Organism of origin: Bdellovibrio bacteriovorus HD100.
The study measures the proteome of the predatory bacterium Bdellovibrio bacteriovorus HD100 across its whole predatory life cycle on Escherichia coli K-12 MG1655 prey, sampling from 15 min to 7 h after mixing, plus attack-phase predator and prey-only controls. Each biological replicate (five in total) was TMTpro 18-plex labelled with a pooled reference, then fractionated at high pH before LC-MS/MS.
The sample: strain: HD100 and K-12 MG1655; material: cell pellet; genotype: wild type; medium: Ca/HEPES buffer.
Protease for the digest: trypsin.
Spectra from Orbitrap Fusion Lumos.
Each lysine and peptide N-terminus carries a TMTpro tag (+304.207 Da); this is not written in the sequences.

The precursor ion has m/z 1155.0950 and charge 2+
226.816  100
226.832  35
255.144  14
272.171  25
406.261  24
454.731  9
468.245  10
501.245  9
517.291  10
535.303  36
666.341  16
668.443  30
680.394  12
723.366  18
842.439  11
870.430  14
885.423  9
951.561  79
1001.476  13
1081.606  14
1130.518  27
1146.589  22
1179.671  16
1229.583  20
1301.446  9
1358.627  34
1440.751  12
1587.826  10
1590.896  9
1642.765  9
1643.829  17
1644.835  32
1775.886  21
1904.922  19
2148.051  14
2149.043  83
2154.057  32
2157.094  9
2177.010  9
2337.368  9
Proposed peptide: TEMGFMEVEPGEIALVPR
Confidence in the match: very high, 99%
Elemental formula: C96[13C]7H166N22[15N]2O31S2; Error: -0.6 ppm; Share of listed intensity explained: 52%; Bond coverage: 11 of 17; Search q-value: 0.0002; Source protein: Homogentisate 1,2-dioxygenase (hmgA, Q6MIH3); Protein positions: 173-190; Measured neutral mass: 2308.175 Da
Matched peaks:
226.816  100 ?
226.832  35 ?
255.144  14 y2-NH3
272.171  25 y2
406.261  24 b1
454.731  9 ?
468.245  10 int. PGEIA
501.245  9 ?
517.291  10 b2-H2O
535.303  36 b2
666.341  16 b3
668.443  30 y6
680.394  12 ?
723.366  18 b4
842.439  11 a5
870.430  14 b5
885.423  9 ?
951.561  79 y9
1001.476  13 b6
1081.606  14 ?
1130.518  27 b7
1146.589  22 parent-NH3 2+
1179.671  16 y11
1229.583  20 b8
1301.446  9 ?
1358.627  34 b9
1440.751  12 ?
1587.826  10 ?
1590.896  9 ?
1642.765  9 ?
1643.829  17 y15
1644.835  32 y15 isotope
1775.886  21 ?
1904.922  19 ?
2148.051  14 ?
2149.043  83 ?
2154.057  32 ?
2157.094  9 ?
2177.010  9 ?
2337.368  9 ?